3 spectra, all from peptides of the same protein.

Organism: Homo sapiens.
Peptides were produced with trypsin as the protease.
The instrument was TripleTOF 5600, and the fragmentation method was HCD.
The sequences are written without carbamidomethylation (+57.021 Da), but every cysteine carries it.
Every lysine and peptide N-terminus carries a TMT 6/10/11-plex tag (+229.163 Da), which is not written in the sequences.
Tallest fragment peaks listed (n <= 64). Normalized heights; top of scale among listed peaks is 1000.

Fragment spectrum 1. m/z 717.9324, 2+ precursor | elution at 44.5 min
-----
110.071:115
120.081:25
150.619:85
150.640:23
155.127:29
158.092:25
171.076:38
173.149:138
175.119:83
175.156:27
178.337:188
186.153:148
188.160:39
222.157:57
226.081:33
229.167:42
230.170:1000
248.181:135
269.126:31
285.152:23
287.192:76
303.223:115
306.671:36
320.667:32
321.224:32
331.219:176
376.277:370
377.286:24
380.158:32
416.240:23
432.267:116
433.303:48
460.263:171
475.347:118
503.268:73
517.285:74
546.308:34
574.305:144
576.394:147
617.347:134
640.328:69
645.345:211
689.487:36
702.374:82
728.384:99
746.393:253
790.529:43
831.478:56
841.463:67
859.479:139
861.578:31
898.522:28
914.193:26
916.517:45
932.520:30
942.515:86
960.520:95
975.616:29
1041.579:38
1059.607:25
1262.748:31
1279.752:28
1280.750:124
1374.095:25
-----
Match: TEGGATLTVK, probability 99%
Matched peaks: [(230.170, "tag ion"), (376.277, "y1+"), (746.393, "b6+"), (645.345, "b5+"), (331.219, "b1+"), (460.263, "b2+"), (576.394, "y3+"), (574.305, "b4+"), (859.479, "b7+"), (617.347, "a5+"), (475.347, "y2+"), (432.267, "a2+"), (303.223, "a1+"), (728.384, "b6-H2O+"), (960.520, "b8+"), (942.515, "b8-H2O+"), (517.285, "b3+"), (841.463, "b7-H2O+"), (831.478, "a7+"), (790.529, "y5+"), (1041.579, "b9-H2O+"), (689.487, "y4+"), (546.308, "a4+"), (975.616, "y8+"), (1059.607, "b9+")]

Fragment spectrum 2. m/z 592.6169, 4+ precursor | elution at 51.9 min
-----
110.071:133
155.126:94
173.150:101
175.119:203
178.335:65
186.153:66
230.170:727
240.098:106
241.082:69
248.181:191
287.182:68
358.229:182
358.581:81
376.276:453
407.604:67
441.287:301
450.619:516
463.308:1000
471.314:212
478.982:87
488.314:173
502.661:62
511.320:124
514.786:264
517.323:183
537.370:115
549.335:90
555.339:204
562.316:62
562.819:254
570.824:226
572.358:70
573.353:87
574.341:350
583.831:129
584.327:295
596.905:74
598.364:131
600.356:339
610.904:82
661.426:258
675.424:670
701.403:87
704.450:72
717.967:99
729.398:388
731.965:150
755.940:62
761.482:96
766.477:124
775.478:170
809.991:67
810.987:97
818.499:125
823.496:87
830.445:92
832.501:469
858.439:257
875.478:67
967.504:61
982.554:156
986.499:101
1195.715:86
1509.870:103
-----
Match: KKEFEISNLQSK, probability 99%
Matched peaks: [(463.308, "y2+"), (230.170, "tag ion"), (675.424, "b5++"), (450.619, "b5+++"), (832.501, "b8++"), (376.276, "y1+"), (574.341, "y3-NH3+"), (555.339, "b8+++"), (517.323, "b7+++"), (488.314, "b6+++"), (775.478, "b7++"), (731.965, "b6++"), (818.499, "y5+"), (766.477, "b7-H2O++"), (537.370, "b3++"), (573.353, "y3-H2O+"), (823.496, "b8-H2O++"), (610.904, "b4++"), (358.581, "b3+++"), (704.450, "y4+"), (287.182, "y3-H2O++"), (407.604, "b4+++")]

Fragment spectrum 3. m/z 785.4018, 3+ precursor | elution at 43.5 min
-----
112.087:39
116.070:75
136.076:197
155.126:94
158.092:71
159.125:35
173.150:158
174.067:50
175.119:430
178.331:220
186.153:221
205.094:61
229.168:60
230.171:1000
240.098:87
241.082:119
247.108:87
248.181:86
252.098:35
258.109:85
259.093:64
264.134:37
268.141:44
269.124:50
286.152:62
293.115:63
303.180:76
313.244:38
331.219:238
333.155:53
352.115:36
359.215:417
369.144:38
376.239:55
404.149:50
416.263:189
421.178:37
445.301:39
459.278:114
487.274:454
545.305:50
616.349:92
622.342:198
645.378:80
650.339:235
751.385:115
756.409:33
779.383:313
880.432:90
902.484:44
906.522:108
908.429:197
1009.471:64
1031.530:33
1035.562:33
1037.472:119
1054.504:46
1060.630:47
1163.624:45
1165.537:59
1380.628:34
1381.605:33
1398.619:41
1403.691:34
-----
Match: EQYEEEQESKAELQR, probability 99%
Matched peaks: [(230.171, "tag ion"), (487.274, "b2+"), (175.119, "y1+"), (359.215, "b1+"), (779.383, "b4+"), (331.219, "a1+"), (650.339, "b3+"), (622.342, "a3+"), (136.076, "immonium Y"), (908.429, "b5+"), (416.263, "y3+"), (241.082, "int EE-H2O"), (1037.472, "b6+"), (751.385, "a4+"), (459.278, "a2+"), (616.349, "y5+"), (880.432, "a5+"), (240.098, "int EQ-H2O"), (258.109, "int EQ"), (645.378, "int ESKA"), (303.180, "y2+"), (158.092, "y1-NH3+"), (1009.471, "a6+"), (259.093, "int EE"), (293.115, "int YE"), (286.152, "y2-NH3+"), (1165.537, "b7+"), (545.305, "y4+"), (1060.630, "y7+"), (112.087, "immonium R-NH3"), (445.301, "int SK"), (1381.605, "b9+")]

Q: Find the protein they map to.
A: Myosin-2 (MYH2, Q9UKX2).